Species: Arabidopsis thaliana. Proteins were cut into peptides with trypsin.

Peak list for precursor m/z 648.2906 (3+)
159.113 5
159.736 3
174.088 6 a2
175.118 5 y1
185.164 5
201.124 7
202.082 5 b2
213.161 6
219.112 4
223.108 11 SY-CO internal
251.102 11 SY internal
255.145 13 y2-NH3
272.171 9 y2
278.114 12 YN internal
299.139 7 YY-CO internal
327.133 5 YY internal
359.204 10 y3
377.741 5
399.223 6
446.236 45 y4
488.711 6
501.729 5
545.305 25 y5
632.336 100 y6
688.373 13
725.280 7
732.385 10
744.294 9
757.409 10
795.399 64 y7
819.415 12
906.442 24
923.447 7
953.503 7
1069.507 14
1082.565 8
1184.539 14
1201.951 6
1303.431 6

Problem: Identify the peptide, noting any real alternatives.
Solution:
  NSQSYYYNQYSVSSPR | firm

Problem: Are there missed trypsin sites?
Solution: No.

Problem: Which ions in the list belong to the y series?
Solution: y1, y2, y3, y4, y5, y6 and y7.

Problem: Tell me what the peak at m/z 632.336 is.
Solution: m/z 632.336 corresponds to y6, i.e. the last 6 residues (SVSSPR), charge 1+.

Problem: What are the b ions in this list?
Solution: b2.